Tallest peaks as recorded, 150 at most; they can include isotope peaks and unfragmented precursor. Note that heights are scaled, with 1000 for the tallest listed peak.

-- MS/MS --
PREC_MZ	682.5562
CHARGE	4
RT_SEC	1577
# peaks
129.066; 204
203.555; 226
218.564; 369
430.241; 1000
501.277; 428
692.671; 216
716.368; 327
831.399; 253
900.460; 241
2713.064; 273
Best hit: VESHEDRTAVEEQEQEDSGAAPSAR 60% or anything else 40%
Matched peaks:
| m/z | ion |
|---|---|
| 430.241 | y4 |
| 501.277 | y5 |
| 716.368 | y8 |
| 831.399 | y9 |
| 129.066 | int GA |

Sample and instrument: The sample: material: conidial surface peptides (trypsin shaving); medium: potato dextrose agar. Proteolysis was carried out with trypsin. Data acquired on Q Exactive HF.